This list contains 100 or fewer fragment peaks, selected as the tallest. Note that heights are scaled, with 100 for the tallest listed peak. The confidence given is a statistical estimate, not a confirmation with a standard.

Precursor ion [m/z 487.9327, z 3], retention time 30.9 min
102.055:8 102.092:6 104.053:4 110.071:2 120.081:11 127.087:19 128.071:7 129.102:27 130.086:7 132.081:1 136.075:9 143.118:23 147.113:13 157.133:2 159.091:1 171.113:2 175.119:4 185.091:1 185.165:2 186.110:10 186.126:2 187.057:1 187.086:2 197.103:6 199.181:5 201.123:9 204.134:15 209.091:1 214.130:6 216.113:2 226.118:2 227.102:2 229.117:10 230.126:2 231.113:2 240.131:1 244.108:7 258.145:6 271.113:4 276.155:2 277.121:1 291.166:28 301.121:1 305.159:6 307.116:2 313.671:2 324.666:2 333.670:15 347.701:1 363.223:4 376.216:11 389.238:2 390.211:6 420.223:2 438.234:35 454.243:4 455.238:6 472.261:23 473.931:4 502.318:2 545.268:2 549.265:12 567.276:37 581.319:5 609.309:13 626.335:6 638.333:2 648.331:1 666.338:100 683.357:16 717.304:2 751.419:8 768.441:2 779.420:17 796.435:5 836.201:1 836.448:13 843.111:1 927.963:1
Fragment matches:
| m/z | ion |
|---|---|
| 102.06 | Imm-E |
| 120.08 | Imm-F |
| 129.10 | y1-H2O |
| 130.09 | y1-NH3 |
| 143.12 | GI-CO internal |
| 147.11 | y1 |
| 171.11 | GI internal |
| 185.09 | PS internal |
| 197.10 | b2-NH3 |
| 201.12 | VE-CO internal |
| 204.13 | y2 |
| 214.13 | b2 |
| 229.12 | VE internal |
| 291.17 | y3 |
| 305.16 | b6-NH3^2+ |
| 313.67 | b6^2+ |
| 324.67 | y6-H2O^2+ |
| 333.67 | b7-NH3^2+ |
| 390.21 | y7^2+ |
| 420.22 | y4-H2O |
| 438.23 | y4 |
| 455.24 | b5 |
| 549.27 | y5-H2O |
| 567.28 | y5 |
| 609.31 | b6-NH3 |
| 626.34 | b6 |
| 648.33 | y6-H2O |
| 666.34 | y6 |
| 683.36 | b7 |
| 768.44 | a8 |
| 779.42 | y7 |
| 796.44 | b8 |
| 836.45 | y8 |
Sequence: GRPSGK[+43.0058]GIVEFSGK
Posterior probability: 80%
Other possibilities: [+43.0058]-GRPSGKGIVEFSGK 20%
From protein: Non-POU domain-containing octamer-binding protein (NONO, Q15233)

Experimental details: Biological source: Homo sapiens. Sample conditions: strain: LoVo. Protease used: trypsin. Fragmented using HCD.